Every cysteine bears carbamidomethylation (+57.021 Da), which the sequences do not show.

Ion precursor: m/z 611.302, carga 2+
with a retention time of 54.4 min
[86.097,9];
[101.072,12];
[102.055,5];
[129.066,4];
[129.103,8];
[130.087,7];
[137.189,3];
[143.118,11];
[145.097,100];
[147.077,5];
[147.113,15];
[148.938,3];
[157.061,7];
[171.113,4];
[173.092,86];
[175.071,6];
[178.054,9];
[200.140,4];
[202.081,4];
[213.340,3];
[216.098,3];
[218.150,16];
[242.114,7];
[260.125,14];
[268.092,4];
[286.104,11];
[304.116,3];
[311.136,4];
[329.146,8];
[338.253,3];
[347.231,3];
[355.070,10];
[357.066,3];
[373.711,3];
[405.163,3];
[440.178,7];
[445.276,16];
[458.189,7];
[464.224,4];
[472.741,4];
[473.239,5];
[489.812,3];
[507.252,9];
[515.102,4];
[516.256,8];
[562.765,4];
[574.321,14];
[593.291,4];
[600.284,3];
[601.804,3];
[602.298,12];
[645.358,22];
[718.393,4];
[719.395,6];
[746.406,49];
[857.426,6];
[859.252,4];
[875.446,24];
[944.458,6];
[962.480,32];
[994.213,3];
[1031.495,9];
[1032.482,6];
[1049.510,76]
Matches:
- TASSETAENIAK, 99%
Modifications: none | Molecular formula: C49H84N14O22 | Theoretical neutral mass: 1220.5885 Da | Matched intensity: 79% | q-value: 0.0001 | Source protein: GPN-loop GTPase 1 (NPA3, P47122) | Residues whose order the peaks leave open: T1-A2, N9-I10
Peak annotations:
[86.097,9] <immonium L/I>;
[101.072,12] <?>;
[102.055,5] <immonium E>;
[129.066,4] <?>;
[129.103,8] <y1-H2O>;
[130.087,7] <y1-NH3>;
[137.189,3] <?>;
[143.118,11] <?>;
[145.097,100] <a2>;
[147.077,5] <internal SS-CO>;
[147.113,15] <y1>;
[148.938,3] <?>;
[157.061,7] <internal SS-H2O>;
[171.113,4] <?>;
[173.092,86] <b2>;
[175.071,6] <internal SS>;
[178.054,9] <?>;
[200.140,4] <y2-H2O>;
[202.081,4] <?>;
[213.340,3] <?>;
[216.098,3] <?>;
[218.150,16] <y2>;
[242.114,7] <b3-H2O>;
[260.125,14] <b3>;
[268.092,4] <?>;
[286.104,11] <internal SSE-H2O>;
[304.116,3] <internal SSE>;
[311.136,4] <?>;
[329.146,8] <b4-H2O>;
[338.253,3] <?>;
[347.231,3] <?>;
[355.070,10] <?>;
[357.066,3] <?>;
[373.711,3] <y7^2>;
[405.163,3] <internal SSET>;
[440.178,7] <?>;
[445.276,16] <y4>;
[458.189,7] <b5-H2O>;
[464.224,4] <?>;
[472.741,4] <y9-H2O^2>;
[473.239,5] <?>;
[489.812,3] <?>;
[507.252,9] <?>;
[515.102,4] <?>;
[516.256,8] <y10-H2O^2>;
[562.765,4] <?>;
[574.321,14] <y5>;
[593.291,4] <?>;
[600.284,3] <?>;
[601.804,3] <?>;
[602.298,12] <p-H2O^2>;
[645.358,22] <y6>;
[718.393,4] <?>;
[719.395,6] <?>;
[746.406,49] <y7>;
[857.426,6] <?>;
[859.252,4] <?>;
[875.446,24] <y8>;
[944.458,6] <?>;
[962.480,32] <y9>;
[994.213,3] <?>;
[1031.495,9] <y10-H2O>;
[1032.482,6] <y10-NH3>;
[1049.510,76] <y10>

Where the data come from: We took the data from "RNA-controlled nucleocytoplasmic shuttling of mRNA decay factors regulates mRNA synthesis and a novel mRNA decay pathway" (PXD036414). Sample from Saccharomyces cerevisiae. Protease used: trypsin. How were the spectra acquired? On Q Exactive, using HCD.